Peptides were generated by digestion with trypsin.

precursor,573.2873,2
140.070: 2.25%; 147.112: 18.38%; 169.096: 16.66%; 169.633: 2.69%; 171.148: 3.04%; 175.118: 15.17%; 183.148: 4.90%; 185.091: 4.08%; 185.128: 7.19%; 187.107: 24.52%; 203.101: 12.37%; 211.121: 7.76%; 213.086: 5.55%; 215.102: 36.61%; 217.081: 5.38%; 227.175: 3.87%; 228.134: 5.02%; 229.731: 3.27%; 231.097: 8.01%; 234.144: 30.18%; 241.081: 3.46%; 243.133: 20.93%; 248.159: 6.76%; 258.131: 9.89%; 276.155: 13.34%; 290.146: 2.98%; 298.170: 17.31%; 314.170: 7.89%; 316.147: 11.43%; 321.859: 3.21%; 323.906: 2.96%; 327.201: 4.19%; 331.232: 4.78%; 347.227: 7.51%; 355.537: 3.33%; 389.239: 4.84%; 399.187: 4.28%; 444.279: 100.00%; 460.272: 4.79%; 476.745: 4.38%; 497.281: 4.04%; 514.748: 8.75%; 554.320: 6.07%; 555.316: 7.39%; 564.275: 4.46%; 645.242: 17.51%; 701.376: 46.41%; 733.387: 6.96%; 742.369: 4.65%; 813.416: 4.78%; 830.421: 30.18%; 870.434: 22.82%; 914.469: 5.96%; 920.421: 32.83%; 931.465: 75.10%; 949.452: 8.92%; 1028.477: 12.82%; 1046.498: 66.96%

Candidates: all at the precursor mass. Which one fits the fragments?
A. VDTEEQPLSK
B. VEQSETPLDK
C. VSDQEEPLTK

A

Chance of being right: 0.99
Interpreted peaks:
- y1, 147.112
- a2, 187.107
- internal TE-CO, 203.101
- internal TE-H2O, 213.086
- b2, 215.102
- internal DT, 217.081
- internal TE, 231.097
- y2, 234.144
- b3, 316.147
- y3, 347.227
- y4, 444.279
- y9-H2O^2, 514.748
- y5-H2O, 554.320
- y5-NH3, 555.316
- prec-H2O^2, 564.275
- y6, 701.376
- y7, 830.421
- y8, 931.465
- y9-H2O, 1028.477
- y9, 1046.498